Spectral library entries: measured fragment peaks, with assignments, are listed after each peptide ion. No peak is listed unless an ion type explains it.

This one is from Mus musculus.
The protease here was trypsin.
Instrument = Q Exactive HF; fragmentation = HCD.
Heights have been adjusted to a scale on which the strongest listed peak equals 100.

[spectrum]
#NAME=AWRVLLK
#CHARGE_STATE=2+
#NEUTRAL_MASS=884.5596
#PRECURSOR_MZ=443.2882
# mass/charge	int	Annotation
101.108	4	imm. K
129.102	84	y1-H2O
130.086	77	y1-NH3
147.113	100	y1
242.187	7	y2-H2O
260.197	24	y2
313.694	4	b5 2+
414.223	14	b3
485.299	7	a4
513.291	19	b4
598.383	20	a5
626.379	76	b5
628.452	7	y5
711.466	37	a6
739.461	74	b6
814.528	7	y6
Probability: 0.99

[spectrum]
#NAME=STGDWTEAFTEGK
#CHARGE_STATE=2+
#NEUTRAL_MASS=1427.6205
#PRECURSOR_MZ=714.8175
# mass/charge	int	Annotation
102.055	15	imm. E
120.081	33	imm. F
129.103	42	y1-H2O
130.087	24	y1-NH3
147.113	33	y1
159.092	55	imm. W
161.092	68	a2
171.077	23	b2-H2O
186.124	10	y2-H2O
189.087	67	b2
204.134	40	y2
228.097	26	b3-H2O
274.104	11	int TGD
315.167	15	y3-H2O
333.179	21	y3
343.124	16	b4-H2O
361.135	38	b4
434.225	41	y4
519.220	15	a5
547.217	9	b5
581.293	32	y5
652.331	43	y6
781.372	53	y7
864.416	11	y8-H2O
882.421	100	y8
1068.507	39	y9
1183.517	15	y10
1240.551	53	y11
Probability: 0.99

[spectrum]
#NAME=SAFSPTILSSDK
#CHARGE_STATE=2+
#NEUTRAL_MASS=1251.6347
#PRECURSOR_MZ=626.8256
# mass/charge	int	Annotation
120.081	100	imm. F
129.102	55	y1-H2O
130.086	47	y1-NH3
131.081	23	a2
147.113	77	y1
159.077	28	b2
306.145	15	b3
430.741	33	y8 2+
436.204	13	y4
549.287	14	y5
662.376	10	y6
763.424	9	y7
860.473	62	y8
947.505	38	y9
963.520	12	a10
991.513	47	b10
1094.577	16	y10
Probability: 0.99

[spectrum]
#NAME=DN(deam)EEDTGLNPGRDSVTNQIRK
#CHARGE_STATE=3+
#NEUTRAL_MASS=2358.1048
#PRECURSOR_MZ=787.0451
# mass/charge	int	Annotation
102.056	14	imm. E
147.113	14	y1
231.061	30	b2
303.216	15	y2
332.109	27	a3
360.104	38	b3
685.879	84	y12 2+
742.901	39	y13 2+
743.406	40	y13 2+ iso1
759.446	13	y6
827.955	69	y15 2+
878.478	62	y16 2+
927.471	19	y17-NH3 2+
935.992	73	y17 2+
991.507	12	y18-H2O 2+
992.016	26	y18-H2O 2+ iso1
1000.516	100	y18 2+
1065.033	22	y19 2+
Probability: 0.95

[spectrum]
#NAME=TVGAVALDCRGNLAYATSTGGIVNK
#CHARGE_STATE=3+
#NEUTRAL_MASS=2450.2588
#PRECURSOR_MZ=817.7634
# mass/charge	int	Annotation
129.102	23	y1-H2O
130.086	9	y1-NH3
136.076	34	imm. Y
143.118	7	int AV-CO
147.113	18	y1
171.113	6	int AV
173.129	100	a2
183.113	5	b2-H2O
201.123	35	b2
207.113	8	int AY-CO
228.134	9	int NL
235.107	13	int AY
258.145	24	b3
261.156	18	y2
301.187	8	a4
311.171	10	b4-H2O
329.182	22	b4
360.224	12	y3
410.241	7	b5-H2O
428.250	6	b5
481.278	5	b6-H2O
587.352	10	y6
688.402	8	y7
775.434	14	y8
862.942	14	y17 2+
876.478	17	y9
920.464	9	y18 2+
947.520	17	y10
976.997	11	y19 2+
1012.520	31	y20 2+
1062.051	20	y21 2+
1097.559	5	y22 2+
1110.571	14	y11
1117.565	7	y23-NH3 2+
1126.086	48	y23 2+
1341.690	8	b14
Probability: 0.99